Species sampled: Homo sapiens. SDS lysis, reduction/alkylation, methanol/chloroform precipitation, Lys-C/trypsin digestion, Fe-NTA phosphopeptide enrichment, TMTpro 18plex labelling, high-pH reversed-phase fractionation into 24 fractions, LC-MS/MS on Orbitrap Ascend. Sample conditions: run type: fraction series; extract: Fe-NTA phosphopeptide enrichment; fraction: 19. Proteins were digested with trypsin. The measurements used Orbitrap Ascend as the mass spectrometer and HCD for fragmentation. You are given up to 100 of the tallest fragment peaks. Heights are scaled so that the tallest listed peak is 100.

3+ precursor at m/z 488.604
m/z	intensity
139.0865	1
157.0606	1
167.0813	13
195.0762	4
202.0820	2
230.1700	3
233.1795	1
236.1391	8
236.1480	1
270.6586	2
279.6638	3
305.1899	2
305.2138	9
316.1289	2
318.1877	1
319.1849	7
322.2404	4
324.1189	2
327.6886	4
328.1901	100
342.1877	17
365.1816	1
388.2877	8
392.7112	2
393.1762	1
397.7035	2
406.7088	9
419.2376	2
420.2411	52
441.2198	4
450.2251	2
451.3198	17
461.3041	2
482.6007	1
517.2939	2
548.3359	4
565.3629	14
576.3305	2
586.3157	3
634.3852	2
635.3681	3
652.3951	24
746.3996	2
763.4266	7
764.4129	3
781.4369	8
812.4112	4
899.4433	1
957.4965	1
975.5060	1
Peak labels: 451.3198 y1 | 565.3629 y2 | 652.3951 y3 | 781.4369 y4 | 420.2411 b1 | 517.2939 b2 | 586.3157 b3 | 812.4112 b5 | 899.4433 b6 | 548.3359 y2-NH3 | 634.3852 y3-H2O | 635.3681 y3-NH3 | 318.1877 y3-NH3++ | 763.4266 y4-H2O | 764.4129 y4-NH3 | 482.6007 precursor-H2O+++ | 393.1762 internal-PS[Dehydrated]PE | 305.2138 cleaved tag
Candidate sequences:
1. [TMTpro]-DPS[Dehydrated]PESNK[TMTpro]: 90%
Modifications: a TMTpro tag on the N-terminus, dehydration on S3 and a TMTpro tag on K8 | Chemical formula: C51[13C]14H104N12[15N]4O21 | Calculated mass: 1462.7913 Da | Matched intensity: 42% | Bonds covered: 7 of 7 | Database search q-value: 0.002 | Taxon: Homo sapiens | Precursor neutral mass: 1462.790 Da | Stretches of unproven order: none